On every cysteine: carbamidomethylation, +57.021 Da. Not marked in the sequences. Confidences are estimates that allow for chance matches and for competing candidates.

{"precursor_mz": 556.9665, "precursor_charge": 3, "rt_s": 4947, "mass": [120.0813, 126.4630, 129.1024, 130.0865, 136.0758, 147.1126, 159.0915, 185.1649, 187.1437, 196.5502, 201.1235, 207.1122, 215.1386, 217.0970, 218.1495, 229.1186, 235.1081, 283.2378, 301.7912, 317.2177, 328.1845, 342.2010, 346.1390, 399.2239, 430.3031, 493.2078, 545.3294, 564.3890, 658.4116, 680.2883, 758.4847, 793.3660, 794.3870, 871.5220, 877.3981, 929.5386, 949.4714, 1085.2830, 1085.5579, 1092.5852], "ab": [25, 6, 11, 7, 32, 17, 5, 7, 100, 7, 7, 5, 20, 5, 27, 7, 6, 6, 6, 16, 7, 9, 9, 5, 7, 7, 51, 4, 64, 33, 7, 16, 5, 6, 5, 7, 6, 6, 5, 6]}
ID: TIFSEYGNVIDIVAK, probability 99%
Formula: C77H121N17O24
Calculated mass: 1667.8770 Da
Error: +0.4 ppm
Intensity explained: 74%
Protein match: RRM domain-containing protein (SMACR_03799, A0A8S9A352)
Protein positions: 32-46
Measured neutral mass: 1667.878 Da
Residues whose order the peaks leave open: T1-I2, F3-G7, N8-V9
Peak assignments: a2 = 187.1437 | y6 = 658.4116 | y5 = 545.3294 | immonium Y = 136.0758 | y2 = 218.1495 | immonium F = 120.0813 | b2 = 215.1386 | y1 = 147.1126 | y3 = 317.2177 | y1-H2O = 129.1024 | int IDI = 342.2010 | int ID = 229.1186 | y2-NH3 = 201.1235 | y4 = 430.3031 | int VID = 328.1845 | y1-NH3 = 130.0865 | y8 = 871.5220 | int FS = 235.1081 | int DIVA = 399.2239 | int FS-CO = 207.1122 | int FS-H2O = 217.0970

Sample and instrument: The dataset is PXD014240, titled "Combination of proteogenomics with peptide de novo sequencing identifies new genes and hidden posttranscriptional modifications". Organism(s): Sordaria macrospora. The enzyme used for digestion was trypsin.